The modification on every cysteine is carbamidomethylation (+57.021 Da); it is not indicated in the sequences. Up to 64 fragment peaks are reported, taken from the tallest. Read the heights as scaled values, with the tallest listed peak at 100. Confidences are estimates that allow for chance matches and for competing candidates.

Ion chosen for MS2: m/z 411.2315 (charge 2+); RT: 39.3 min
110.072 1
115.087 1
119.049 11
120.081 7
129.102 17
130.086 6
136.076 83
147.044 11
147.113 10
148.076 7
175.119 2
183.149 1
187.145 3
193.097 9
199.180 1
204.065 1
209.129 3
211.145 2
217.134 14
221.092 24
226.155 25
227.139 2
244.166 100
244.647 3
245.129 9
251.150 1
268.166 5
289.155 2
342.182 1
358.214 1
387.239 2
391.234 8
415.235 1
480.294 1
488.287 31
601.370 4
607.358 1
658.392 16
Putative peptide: YGLPFPK
Confidence: very strong
Mods: none
Precursor mass error: +0.1 ppm
Protein: DnaJ homolog subfamily B member 4 (DNAJB4, Q9UDY4)
Protein positions: 296-302
Protein's organism: Homo sapiens
Measured neutral mass: 820.448 Da
Order not fixed by the main ion series: none
Marked peaks:
* 120.081 = Imm-F
* 129.102 = y(1)-H2O
* 130.086 = y(1)-NH3
* 136.076 = Imm-Y
* 147.113 = y(1)
* 183.149 = internal LP-CO
* 193.097 = a(2)
* 211.145 = internal LP
* 217.134 = internal PF-CO
* 221.092 = b(2)
* 226.155 = y(2)-H2O
* 227.139 = y(2)-NH3
* 244.166 = y(2)
* 244.647 = y(4)++
* 245.129 = internal PF
* 268.166 = internal GLP
* 342.182 = internal PFP
* 358.214 = internal LPF
* 391.234 = y(3)
* 415.235 = internal GLPF
* 488.287 = y(4)
* 601.370 = y(5)
* 658.392 = y(6)

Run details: Sample species: Homo sapiens. Ion dissociation was performed by HCD.